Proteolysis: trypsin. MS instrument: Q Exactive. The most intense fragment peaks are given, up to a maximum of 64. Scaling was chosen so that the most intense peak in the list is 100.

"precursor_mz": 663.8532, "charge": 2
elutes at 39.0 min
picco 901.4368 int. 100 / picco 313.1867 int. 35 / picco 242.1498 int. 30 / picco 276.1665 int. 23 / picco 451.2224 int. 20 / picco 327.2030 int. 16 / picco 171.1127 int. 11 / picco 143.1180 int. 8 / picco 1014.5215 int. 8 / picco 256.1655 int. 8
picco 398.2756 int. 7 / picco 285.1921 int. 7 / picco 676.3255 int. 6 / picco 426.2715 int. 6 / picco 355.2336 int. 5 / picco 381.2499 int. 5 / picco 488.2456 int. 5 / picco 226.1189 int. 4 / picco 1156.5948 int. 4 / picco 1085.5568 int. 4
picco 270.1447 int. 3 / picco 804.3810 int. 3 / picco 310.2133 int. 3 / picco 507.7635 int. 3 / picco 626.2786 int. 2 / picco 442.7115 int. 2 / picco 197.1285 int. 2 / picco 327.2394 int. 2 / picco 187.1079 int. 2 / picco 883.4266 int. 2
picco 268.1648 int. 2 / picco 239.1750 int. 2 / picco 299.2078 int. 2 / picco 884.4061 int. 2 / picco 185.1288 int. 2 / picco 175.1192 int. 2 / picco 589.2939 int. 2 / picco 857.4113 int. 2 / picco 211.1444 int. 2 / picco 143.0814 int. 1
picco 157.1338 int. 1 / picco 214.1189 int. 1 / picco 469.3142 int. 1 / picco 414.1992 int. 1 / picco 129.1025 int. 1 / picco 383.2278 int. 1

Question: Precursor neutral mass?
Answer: It comes to 1325.692 Da, via (m/z − 1.00728) × 2.

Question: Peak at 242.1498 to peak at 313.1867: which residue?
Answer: The spacing comes out at 71.0369. That corresponds to alanine (A), residue mass 71.0371.

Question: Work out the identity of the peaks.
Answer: 175.1192 (y1+ +R), 276.1665 (y2+ +T), 488.2456 (y4+ +PD), 589.2939 (y5+ +T), 676.3255 (y6+ +S), 804.3810 (y7+ +Q), 901.4368 (y8+ +P), 451.2224 (y8++), 1014.5215 (y9+ +L), 507.7635 (y9++), 1085.5568 (y10+ +A), 1156.5948 (y11+ +A), 171.1127 (b2+ +AV), 242.1498 (b3+ +A), 313.1867 (b4+ +A), 426.2715 (b5+ +L), 883.4266 (y8-H2O+), 884.4061 (y8-NH3+), 442.7115 (y8-NH3++), 143.1180 (a2+), 285.1921 (a4+), 398.2756 (a5+), 143.0814 (AA internal), 157.1338 (AL-CO internal), 185.1288 (AL internal), 211.1444 (LP internal), 226.1189 (PQ internal), 256.1655 (AAL internal), 355.2336 (VAAL internal), 414.1992 (PQST internal), 626.2786 (PQSTPD internal)

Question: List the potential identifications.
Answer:
- AVAALPQSTPDTR | 0.99

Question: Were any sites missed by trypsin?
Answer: No.